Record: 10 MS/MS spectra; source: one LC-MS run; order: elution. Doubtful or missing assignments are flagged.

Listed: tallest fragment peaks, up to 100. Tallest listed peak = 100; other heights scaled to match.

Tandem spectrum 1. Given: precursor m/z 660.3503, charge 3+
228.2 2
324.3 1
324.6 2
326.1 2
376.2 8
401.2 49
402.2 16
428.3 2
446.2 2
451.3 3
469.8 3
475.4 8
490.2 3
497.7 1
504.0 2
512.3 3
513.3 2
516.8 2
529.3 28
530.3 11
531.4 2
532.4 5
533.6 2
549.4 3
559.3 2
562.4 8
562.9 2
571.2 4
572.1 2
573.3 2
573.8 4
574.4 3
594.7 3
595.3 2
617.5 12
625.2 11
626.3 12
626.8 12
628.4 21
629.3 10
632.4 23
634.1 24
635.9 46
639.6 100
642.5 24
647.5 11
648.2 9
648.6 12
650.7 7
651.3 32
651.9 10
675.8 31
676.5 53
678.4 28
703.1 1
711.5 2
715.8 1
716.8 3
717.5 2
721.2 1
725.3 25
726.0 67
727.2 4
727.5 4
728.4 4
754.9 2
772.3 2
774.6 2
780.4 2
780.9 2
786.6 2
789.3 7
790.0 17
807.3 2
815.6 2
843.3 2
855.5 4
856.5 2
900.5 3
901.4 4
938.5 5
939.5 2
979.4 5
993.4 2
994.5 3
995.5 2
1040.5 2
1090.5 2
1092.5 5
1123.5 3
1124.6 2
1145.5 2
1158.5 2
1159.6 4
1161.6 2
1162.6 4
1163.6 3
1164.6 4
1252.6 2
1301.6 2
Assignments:
401.2,y3
402.2,y3 iso1
490.2,b2
529.3,y4
530.3,y4 iso1
549.4,a3
559.3,b3-H2O
562.4,b8++
617.5,b9-H2O++
626.3,b9++
628.4,y5
629.3,y5 iso1
651.3,y11++
675.8,b10++
678.4,b4
725.3,b11++
727.5,y6
855.5,y7
856.5,y7 iso1
938.5,b6
939.5,b6 iso1
1123.5,b8
1124.6,b8 iso1
Proposed peptide: [TMTpro]-GQSTPYGQQVVQPER as its M+1 isotope
Estimated probability: 0.99
Share of listed intensity explained: 34% | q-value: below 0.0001 | From protein: Xanthine dehydrogenase, molybdenum binding subunit (KY5_8100c, A0A291QNE6) | Residues whose order the peaks leave open: G1-Q2, S3-T4, P5-Y6, G7-Q8, P13-R15

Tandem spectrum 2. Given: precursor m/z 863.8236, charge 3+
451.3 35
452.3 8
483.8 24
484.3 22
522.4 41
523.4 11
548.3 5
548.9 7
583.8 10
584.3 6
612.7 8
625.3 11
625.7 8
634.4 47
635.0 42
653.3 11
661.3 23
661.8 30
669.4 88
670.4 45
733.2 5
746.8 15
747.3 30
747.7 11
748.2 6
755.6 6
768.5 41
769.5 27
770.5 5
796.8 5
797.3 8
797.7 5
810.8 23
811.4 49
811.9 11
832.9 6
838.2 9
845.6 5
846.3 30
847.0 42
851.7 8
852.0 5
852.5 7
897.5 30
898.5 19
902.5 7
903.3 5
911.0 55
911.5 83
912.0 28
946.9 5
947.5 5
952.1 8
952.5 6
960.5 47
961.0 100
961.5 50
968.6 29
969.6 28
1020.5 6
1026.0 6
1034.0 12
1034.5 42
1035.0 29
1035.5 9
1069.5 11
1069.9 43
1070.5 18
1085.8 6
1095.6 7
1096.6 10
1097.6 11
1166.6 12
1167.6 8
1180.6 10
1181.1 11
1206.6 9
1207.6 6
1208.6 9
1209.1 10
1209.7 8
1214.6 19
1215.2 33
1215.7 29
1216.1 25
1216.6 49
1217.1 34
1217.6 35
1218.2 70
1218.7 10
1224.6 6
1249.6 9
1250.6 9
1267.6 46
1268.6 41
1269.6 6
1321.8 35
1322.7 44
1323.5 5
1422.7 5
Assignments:
451.3,y1
452.3,y1 iso1
483.8,b3++
522.4,y2
523.4,y2 iso1
548.3,b4++
583.8,b5++
612.7,y8++
634.4,b6++
661.8,y9++
669.4,y3
670.4,y3 iso1
747.3,y11++ or b8++
768.5,y4
811.4,b9++
846.3,b10++
851.7,b2
897.5,y5
898.5,y5 iso1
911.0,b11++
961.0,b12++
968.6,y6
1034.5,b13++
1069.9,b14++
1085.8,y14++
1095.6,b4
1096.6,y7
1166.6,b5
1167.6,b5 iso1
1224.6,y8
1249.6,b6-H2O
1250.6,b6-H2O iso1
1267.6,b6
1268.6,b6 iso1
1321.8,y9
1422.7,y10
Proposed peptide: [TMTpro]-NK[TMTpro]DEATPQQAEVFAK[TMTpro] as its M+1 isotope
Estimated probability: 0.99
Share of listed intensity explained: 47% | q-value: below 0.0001 | From protein: Putative sugar transporter sugar binding protein (KY5_5359, A0A291QFS3) | Residues whose order the peaks leave open: none

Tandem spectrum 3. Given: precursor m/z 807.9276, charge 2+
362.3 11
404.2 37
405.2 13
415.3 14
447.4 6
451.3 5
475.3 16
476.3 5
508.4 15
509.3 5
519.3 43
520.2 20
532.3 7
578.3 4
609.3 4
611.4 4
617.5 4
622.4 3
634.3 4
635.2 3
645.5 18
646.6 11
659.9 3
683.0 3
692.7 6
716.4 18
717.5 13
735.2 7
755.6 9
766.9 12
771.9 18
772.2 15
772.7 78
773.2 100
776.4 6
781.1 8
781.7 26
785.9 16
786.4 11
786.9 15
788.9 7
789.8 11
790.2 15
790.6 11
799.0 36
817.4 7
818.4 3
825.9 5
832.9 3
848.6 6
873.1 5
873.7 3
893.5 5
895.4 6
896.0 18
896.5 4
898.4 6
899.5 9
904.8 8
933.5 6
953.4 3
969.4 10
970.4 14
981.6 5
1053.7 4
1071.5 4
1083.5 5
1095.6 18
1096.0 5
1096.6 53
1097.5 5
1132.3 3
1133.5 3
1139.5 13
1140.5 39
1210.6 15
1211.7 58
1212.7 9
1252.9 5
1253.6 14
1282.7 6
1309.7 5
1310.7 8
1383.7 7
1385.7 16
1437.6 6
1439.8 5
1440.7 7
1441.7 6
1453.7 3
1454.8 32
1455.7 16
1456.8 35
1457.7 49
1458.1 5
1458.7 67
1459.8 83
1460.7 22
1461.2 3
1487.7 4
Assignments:
362.3,b1
404.2,y4
405.2,y4 iso1
447.4,a2
475.3,b2
476.3,b2 iso1
519.3,y5
532.3,b3
617.5,a4
634.3,y6
645.5,b4
716.4,b5
817.4,b6
818.4,b6 iso1
898.4,y8
969.4,y9
1095.6,b8
1139.5,y11
1210.6,b9
1253.6,a10
1439.8,b12
Proposed peptide: [TMTpro]-GIGLATYDDATGR as its M+1 isotope
Estimated probability: 0.90
Share of listed intensity explained: 19% | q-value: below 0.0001 | From protein: 3-carboxymuconate cyclase (KY5_7795c, A0A291QMX2) | Residues whose order the peaks leave open: A10-G12

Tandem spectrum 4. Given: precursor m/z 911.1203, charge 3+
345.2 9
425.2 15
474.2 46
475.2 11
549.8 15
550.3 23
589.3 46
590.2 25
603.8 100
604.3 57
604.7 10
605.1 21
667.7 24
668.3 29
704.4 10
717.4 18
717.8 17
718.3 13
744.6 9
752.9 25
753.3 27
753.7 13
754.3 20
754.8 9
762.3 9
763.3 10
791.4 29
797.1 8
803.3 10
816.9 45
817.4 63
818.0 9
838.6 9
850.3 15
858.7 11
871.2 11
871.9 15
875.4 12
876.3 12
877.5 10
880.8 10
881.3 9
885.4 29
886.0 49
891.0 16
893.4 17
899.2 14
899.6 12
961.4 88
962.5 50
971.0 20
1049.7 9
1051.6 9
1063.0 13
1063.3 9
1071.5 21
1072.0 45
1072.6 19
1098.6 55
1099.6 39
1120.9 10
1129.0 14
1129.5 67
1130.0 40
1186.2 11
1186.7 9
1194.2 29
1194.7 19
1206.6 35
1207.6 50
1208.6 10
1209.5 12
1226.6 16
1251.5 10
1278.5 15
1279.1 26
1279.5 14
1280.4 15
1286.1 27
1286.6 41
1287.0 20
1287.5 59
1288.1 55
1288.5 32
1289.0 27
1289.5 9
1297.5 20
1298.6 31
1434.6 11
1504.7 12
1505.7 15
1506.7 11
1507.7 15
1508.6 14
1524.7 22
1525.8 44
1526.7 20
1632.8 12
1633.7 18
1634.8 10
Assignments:
345.2,y3
425.2,b4++
474.2,y4
475.2,y4 iso1
549.8,y10++
589.3,y5
603.8,b7++
704.4,y6
791.4,y7
817.4,b11++
886.0,b12++
961.4,y9
962.5,y9 iso1
971.0,b14++
1072.0,b16++
1098.6,y10
1099.6,y10 iso1
1129.5,b17++
1194.2,b18++
1206.6,b7
1226.6,y11
1279.1,b20++
1297.5,y12
1505.7,b10
1506.7,b10 iso1
1525.8,y14
1526.7,y14 iso1
1633.7,b11
1634.8,b11 iso1
Proposed peptide: [TMTpro]-IC[Carbamidomethyl]RDELDQ[Deamidated]VAQHGLSDDEIGR
Estimated probability: 0.45
Could also be: [TMTpro]-IC[Carbamidomethyl]RDELDQVAQHGLSDDEIGR as its M+1 isotope [0.40]
From protein: Peptidase, M16 family (KY5_5866, A0A291QHC5)

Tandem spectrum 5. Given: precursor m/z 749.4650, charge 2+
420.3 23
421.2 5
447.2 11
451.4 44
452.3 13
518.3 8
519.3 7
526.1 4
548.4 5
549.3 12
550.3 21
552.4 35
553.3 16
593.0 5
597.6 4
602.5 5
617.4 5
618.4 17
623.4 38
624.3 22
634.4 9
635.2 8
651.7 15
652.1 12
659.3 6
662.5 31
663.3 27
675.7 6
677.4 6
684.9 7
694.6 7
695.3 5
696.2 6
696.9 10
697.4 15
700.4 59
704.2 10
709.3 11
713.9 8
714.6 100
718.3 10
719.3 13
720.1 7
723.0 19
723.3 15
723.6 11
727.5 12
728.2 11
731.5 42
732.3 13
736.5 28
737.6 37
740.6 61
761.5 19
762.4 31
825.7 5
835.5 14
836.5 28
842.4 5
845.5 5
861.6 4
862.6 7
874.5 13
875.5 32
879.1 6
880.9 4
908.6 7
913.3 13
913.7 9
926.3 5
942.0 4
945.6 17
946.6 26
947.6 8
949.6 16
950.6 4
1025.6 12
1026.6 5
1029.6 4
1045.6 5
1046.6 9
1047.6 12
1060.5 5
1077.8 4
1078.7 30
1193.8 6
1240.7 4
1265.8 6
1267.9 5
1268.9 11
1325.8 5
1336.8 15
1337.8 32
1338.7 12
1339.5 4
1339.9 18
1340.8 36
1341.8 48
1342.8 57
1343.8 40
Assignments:
420.3,b1
421.2,b1 iso1
451.4,y1
452.3,y1 iso1
549.3,b2
552.4,y2
553.3,y2 iso1
623.4,y3
634.4,a3
662.5,b3
736.5,y4
761.5,b4
835.5,y5
874.5,b5
945.6,b6
1046.6,b7
1077.8,y7
Proposed peptide: [TMTpro]-DEIVLATK[TMTpro] as its M+1 isotope
Estimated probability: 0.99
Share of listed intensity explained: 21% | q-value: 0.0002 | From protein: Aldo-keto reductase (KY5_2459c, A0A291Q7M1) | Residues whose order the peaks leave open: none

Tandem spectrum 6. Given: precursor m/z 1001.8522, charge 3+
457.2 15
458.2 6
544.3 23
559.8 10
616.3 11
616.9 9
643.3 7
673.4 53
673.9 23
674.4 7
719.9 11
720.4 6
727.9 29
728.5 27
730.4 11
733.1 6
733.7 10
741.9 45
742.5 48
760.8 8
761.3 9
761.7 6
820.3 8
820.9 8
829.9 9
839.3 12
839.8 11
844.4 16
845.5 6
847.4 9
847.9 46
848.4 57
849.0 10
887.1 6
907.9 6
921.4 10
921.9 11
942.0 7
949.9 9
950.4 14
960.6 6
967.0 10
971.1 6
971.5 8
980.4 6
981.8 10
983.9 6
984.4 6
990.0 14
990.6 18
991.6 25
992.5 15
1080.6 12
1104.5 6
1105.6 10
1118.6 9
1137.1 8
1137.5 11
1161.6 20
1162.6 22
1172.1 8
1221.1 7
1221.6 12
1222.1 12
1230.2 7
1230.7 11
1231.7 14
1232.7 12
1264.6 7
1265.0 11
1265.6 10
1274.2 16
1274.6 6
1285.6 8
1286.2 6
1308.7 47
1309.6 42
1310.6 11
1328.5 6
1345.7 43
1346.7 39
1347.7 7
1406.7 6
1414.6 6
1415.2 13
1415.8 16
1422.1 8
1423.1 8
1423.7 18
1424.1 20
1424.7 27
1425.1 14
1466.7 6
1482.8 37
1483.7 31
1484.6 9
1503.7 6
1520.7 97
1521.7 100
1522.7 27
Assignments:
457.2,y4
458.2,y4 iso1
544.3,y5
616.3,b8++
643.3,y6
673.4,b9++
730.4,y7
741.9,b10++
829.9,y15++
844.4,y8
845.5,y8 iso1
847.4,b4
847.9,b12++
921.4,b13++
950.4,b14++
991.6,y9
992.5,y9 iso1
1080.6,b16++
1104.5,y10
1118.6,b7
1137.1,b17++
1161.6,y11
1230.2,b19++
1231.7,b8
1232.7,b8 iso1
1264.6,b20-H2O++
1285.6,y23++
1308.7,y12
1309.6,y12 iso1
1345.7,b9
1346.7,b9 iso1
1415.2,b23++
1423.7,y13
1482.8,b10
1483.7,b10 iso1
1503.7,y14-NH3
1520.7,y14
1521.7,y14 iso1
Proposed peptide: [TMTpro]-ERQESALLNHPDFGLFNSVSPGQR as its M+1 isotope
Estimated probability: 0.50
Could also be: [TMTpro]-ERQESALLN[Deamidated]HPDFGLFNSVSPGQR [0.40]; [TMTpro]-ERQESALLNHPDFGLFN[Deamidated]SVSPGQR [0.05]
From protein: cAMP-binding proteins-catabolite gene activator and regulatory subunit of cAMP-dependent protein kinase (KY5_2744, A0A291Q809)

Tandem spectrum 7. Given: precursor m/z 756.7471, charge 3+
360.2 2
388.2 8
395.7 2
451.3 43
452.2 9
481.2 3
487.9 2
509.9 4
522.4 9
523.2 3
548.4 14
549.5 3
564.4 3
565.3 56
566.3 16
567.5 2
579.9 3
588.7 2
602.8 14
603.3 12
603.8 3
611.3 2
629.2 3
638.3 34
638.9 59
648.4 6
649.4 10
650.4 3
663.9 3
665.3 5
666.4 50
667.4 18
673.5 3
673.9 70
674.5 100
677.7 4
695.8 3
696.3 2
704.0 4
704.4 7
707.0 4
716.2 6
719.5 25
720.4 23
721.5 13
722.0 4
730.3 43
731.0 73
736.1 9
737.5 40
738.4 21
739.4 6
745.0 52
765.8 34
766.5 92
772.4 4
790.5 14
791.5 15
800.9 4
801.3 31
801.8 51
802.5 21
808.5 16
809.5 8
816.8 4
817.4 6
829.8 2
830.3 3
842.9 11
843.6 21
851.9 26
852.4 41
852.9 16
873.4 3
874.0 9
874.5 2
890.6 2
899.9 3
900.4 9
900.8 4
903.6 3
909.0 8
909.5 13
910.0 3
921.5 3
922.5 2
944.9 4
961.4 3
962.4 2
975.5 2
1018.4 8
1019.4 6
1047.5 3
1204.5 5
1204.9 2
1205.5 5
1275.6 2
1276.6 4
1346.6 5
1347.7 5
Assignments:
451.3,y1
452.2,y1 iso1
548.4,b3 or y2-NH3
565.3,y2
566.3,y2 iso1
602.8,b9++
638.3,b10++
648.4,y3-H2O
649.4,y3-NH3
650.4,y3-NH3 iso1
666.4,y3
667.4,y3 iso1
673.9,b11++
719.5,y4-H2O
730.3,b12++
737.5,y4
738.4,y4 iso1
765.8,b13++
790.5,y5-H2O
791.5,y5-NH3
801.8,b14++
808.5,y5
809.5,y5 iso1
842.9,b15-H2O++
873.4,b6-NH3
890.6,b6
903.6,y6-H2O
921.5,y6
922.5,y6 iso1
961.4,b7
962.4,b7 iso1
1018.4,b8
1019.4,b8 iso1
1204.5,b9
1275.6,b10
1346.6,b11
1347.7,b11 iso1
Proposed peptide: [TMTpro]-GEGLDNAGWAALAATNK[TMTpro] as its M+1 isotope
Estimated probability: 0.98
Share of listed intensity explained: 46% | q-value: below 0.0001 | From protein: Peptidoglycan bound protein (LPXTG motif) (KY5_7238c, A0A291QL68) | Residues whose order the peaks leave open: G1-N6

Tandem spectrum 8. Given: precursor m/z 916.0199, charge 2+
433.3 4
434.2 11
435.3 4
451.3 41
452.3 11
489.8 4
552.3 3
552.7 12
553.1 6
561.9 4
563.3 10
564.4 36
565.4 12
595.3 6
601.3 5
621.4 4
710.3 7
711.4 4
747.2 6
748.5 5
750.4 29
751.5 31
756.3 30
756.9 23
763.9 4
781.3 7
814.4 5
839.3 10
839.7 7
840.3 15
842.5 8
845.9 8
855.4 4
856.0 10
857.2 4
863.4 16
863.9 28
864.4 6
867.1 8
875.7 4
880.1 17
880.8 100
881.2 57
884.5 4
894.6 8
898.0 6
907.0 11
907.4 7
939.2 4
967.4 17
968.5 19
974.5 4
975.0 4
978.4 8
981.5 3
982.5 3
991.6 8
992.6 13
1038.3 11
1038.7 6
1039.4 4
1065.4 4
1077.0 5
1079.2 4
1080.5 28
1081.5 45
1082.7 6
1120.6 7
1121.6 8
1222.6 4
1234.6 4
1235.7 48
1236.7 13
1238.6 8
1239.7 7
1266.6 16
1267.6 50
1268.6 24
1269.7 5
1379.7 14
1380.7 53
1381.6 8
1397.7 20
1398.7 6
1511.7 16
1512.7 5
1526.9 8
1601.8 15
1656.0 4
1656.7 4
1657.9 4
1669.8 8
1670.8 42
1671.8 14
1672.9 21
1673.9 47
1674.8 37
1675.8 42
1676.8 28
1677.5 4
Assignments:
433.3,y1-H2O
434.2,b1
435.3,b1 iso1
451.3,y1
452.3,y1 iso1
563.3,b2
564.4,y2
565.4,y2 iso1
710.3,b3
711.4,b3 iso1
750.4,y3
839.3,b4
863.4,y4
967.4,b5
974.5,y5-NH3
991.6,y5
1080.5,b6
1120.6,y6
1266.6,b7
1267.6,y7
1268.6,y7 iso1
1379.7,b8 or y8-NH3
Proposed peptide: [TMTpro]-EEFEQLWLK[TMTpro] as its M+1 isotope
Estimated probability: 0.95
Share of listed intensity explained: 25% | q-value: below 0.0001 | From protein: Putative membrane protein (KY5_5094c, A0A291QES8) | Residues whose order the peaks leave open: none

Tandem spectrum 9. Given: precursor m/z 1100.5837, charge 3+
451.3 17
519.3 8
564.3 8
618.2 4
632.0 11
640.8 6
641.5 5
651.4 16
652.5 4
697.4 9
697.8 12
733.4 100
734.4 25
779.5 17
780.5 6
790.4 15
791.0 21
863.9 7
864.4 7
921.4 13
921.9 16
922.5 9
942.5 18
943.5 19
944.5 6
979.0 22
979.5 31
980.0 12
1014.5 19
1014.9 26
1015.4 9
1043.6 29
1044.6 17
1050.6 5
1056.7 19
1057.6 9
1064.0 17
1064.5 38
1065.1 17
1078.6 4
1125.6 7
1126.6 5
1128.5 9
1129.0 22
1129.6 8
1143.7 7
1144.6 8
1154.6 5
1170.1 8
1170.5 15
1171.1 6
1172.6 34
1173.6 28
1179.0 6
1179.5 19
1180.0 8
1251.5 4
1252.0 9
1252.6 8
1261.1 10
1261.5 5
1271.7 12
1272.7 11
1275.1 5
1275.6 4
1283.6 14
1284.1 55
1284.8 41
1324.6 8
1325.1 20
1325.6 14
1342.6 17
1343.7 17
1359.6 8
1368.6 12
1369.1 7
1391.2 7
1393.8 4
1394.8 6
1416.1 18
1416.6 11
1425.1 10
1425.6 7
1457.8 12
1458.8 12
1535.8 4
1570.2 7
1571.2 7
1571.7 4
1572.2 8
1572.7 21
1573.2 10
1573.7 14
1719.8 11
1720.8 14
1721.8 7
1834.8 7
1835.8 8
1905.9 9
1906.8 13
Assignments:
451.3,y1
519.3,b2
564.3,y2
640.8,b9++
651.4,y3
652.5,y3 iso1
697.4,b10++
733.4,b4
734.4,b4 iso1
779.5,y4
780.5,y4 iso1
790.4,b12++
863.9,b13++
921.4,b14++
942.5,y5
943.5,b6
979.5,b15++
1014.9,b16++
1043.6,y6
1044.6,y6 iso1
1056.7,b7
1057.6,b7 iso1
1064.5,b17++
1078.6,y16++
1125.6,b8-H2O
1126.6,b8-H2O iso1
1129.0,b18++
1143.7,b8
1154.6,y7-H2O
1172.6,y7
1173.6,y7 iso1
1179.5,b19++
1261.1,b20++
1271.7,y8
1272.7,y8 iso1
1284.1,y20++
1325.1,b21++
1342.6,y9
1343.7,y9 iso1
1359.6,b22-NH3++ or b22-H2O++
1368.6,b22++
1391.2,y22++
1393.8,b10
1425.1,b23++
1457.8,y10
1458.8,y10 iso1
1572.7,y11
1719.8,y12
1720.8,y12 iso1
1834.8,y13
1835.8,y13 iso1
1905.9,y14
1906.8,y14 iso1
Proposed peptide: [TMTpro]-VDVDPLISHIADFDDAVETYQSLK[TMTpro] as its M+1 isotope
Estimated probability: 0.99
Share of listed intensity explained: 65% | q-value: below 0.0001 | From protein: Myo-inositol 2-dehydrogenase (KY5_0161c, A0A291Q0G0) | Residues whose order the peaks leave open: V1-D2, V3-D4, P5-L6

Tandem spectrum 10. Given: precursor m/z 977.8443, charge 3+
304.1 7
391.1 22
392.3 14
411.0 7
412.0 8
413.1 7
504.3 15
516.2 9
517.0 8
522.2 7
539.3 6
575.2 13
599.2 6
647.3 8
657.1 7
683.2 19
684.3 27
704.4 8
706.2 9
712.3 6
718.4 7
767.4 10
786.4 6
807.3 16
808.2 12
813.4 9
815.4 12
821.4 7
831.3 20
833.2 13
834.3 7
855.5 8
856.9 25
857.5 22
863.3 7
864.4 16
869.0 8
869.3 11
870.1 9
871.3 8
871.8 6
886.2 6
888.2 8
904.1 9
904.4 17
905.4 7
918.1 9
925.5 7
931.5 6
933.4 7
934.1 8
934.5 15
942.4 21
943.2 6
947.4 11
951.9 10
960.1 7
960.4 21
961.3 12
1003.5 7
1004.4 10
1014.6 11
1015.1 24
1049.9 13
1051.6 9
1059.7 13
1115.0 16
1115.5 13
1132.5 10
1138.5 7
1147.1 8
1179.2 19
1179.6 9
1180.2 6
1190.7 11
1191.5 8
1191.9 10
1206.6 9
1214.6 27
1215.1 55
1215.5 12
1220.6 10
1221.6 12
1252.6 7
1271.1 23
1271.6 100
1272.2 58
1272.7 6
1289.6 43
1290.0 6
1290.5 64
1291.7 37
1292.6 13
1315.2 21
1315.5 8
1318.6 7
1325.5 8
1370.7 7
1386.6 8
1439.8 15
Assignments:
304.1,y2
391.1,y3
504.3,y4
575.2,y5
704.4,y6
807.3,b12++
815.4,y7-H2O
821.4,y15++
831.3,b5-NH3
833.2,y7
834.3,y7 iso1
856.9,b13++
904.4,y8
905.4,y8 iso1
1003.5,y9
1014.6,b16++
1115.5,y10-NH3
1132.5,y10
1179.2,b19++
1215.1,b20++
1271.6,b21++
1290.5,b9
1291.7,b9 iso1
1318.6,y12
Proposed peptide: [TMTpro]-Q[Deamidated]EIGDDVEVPLLVSEVAEEALSER
Estimated probability: 0.85
Share of listed intensity explained: 36% | From protein: Siderophore biosynthesis non-ribosomal peptide synthetase modules, Bacillibactin synthetase component F (KY5_0487c, A0A291Q1Y7) | Residues whose order the peaks leave open: Q1-V9, P10-L12, E23-R24

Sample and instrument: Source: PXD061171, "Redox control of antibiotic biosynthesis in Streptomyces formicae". The sample under study is from Streptomyces formicae. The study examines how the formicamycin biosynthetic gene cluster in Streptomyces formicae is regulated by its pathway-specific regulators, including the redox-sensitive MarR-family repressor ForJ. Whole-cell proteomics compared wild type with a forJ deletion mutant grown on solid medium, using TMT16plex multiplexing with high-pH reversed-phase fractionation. Sample details: material: whole-cell biomass; medium: SFM agar; time: 5 days growth. Digestion protease: trypsin. Tandem mass spectra were obtained on Orbitrap Eclipse by means of CID fragmentation. Expect fragment mass errors of up to 0.5 m/z.